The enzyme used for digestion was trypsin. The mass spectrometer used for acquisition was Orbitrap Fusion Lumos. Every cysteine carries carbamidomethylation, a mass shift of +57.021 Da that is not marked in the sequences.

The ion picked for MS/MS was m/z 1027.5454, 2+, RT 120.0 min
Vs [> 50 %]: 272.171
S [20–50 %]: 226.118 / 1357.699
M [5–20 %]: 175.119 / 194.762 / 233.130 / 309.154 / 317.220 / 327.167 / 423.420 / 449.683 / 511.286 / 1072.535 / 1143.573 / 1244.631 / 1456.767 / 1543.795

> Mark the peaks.
y1 = 175.119 | b2 = 226.118 | y2 = 272.171 | b3-H2O = 309.154 | b3 = 327.167 | b5 = 511.286 | y10 = 1072.535 | y11 = 1143.573 | y12 = 1244.631 | y13 = 1357.699 | y14 = 1456.767 | y15 = 1543.795

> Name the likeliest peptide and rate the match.
PQTLASVLTAGVQSSLNDPR
Confidence: confident

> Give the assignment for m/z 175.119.
The peak at m/z 175.119 is the ion y1, which here means the last residue (R), charge 1+.

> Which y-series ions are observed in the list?
y1, y2, y10, y11, y12, y13, y14 and y15.

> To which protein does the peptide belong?
Retinol-binding protein 3 (RBP3, P10745), residues 67 to 86.